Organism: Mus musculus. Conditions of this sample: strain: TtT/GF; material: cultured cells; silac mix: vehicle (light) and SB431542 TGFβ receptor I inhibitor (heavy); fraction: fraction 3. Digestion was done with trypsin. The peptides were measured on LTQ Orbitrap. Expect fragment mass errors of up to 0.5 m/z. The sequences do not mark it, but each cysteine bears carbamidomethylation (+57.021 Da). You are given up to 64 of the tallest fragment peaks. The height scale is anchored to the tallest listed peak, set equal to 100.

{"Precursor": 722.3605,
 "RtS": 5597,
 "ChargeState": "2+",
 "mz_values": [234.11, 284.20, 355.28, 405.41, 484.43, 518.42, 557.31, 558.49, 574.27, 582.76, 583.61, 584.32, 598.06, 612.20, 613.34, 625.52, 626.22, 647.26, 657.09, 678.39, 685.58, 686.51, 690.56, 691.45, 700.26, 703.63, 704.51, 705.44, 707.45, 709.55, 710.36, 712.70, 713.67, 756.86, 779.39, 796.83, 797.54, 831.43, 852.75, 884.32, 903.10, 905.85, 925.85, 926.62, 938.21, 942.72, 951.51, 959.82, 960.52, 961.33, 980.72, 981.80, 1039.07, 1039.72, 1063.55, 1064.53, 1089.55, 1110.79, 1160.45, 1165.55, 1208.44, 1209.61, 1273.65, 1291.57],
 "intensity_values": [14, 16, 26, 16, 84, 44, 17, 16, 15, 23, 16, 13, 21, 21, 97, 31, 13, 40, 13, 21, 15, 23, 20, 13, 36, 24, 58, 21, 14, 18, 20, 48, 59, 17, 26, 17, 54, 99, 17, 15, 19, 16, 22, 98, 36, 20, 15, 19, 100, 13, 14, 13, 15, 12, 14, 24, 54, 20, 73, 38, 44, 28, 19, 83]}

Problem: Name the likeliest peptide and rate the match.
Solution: GFEALEALEEAMK[+6.0201]
ID confidence: 0.99

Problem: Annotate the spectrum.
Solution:
960.52,b9
831.43,b8
926.62,y8
613.34,y5
484.43,y4
1291.57,b12
1160.45,b11
713.67,prec-H2O^2+
1089.55,b10
797.54,y7
518.42,b5
647.26,b6
355.28,y3
779.39,y7-H2O
1110.79,y10
1273.65,b12-H2O
284.20,y2
405.41,b4
961.33,b9 iso1
1039.72,y9

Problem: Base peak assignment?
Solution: Assignment for m/z 960.52: b9, i.e. the first 9 residues (GFEALEALE), charge 1+.

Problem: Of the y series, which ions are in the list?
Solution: y2, y3, y4, y5, y7, y8, y9 and y10.

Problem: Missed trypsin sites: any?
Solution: No, none.